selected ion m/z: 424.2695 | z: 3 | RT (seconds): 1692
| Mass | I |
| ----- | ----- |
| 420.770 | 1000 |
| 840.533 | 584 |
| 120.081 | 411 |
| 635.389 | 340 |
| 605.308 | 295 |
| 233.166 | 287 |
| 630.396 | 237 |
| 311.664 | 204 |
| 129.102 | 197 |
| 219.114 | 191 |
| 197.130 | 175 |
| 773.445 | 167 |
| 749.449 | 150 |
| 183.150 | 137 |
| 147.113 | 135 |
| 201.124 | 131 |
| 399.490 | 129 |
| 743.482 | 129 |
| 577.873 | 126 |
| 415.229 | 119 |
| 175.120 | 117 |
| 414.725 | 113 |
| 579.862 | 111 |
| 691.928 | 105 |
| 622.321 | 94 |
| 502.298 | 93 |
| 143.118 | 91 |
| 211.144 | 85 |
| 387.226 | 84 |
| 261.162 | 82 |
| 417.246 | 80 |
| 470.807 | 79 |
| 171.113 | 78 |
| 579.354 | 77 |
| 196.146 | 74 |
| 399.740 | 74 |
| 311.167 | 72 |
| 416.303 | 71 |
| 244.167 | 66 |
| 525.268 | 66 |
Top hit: LFAVPLKEVVR, very high
Mods: none
Molecular formula: C61H103N15O14
Matched intensity: 55%
Cleavages seen: 7 of 10
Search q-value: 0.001
Peptide ends: one end was not made by the enzyme
Residues the ladder does not order: A3-V4, E8-V10
Interpreted peaks:
m/z 120.081: immonium F
m/z 143.118: internal-AV-CO
m/z 171.113: internal-AV
m/z 175.120: y1
m/z 183.150: internal-PL-CO
m/z 197.130: internal-VP
m/z 211.144: internal-PL
m/z 219.114: internal-FA
m/z 233.166: a2
m/z 261.162: b2
m/z 420.770: y7 2+
m/z 502.298: y4
m/z 579.354: y10 2+
m/z 630.396: y5
m/z 743.482: y6
m/z 840.533: y7

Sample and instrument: The sample comes from Desulfofundulus sp. TPOSR. The digest was prepared with trypsin. Mass spectrometer Orbitrap Exploris 480, fragmentation HCD.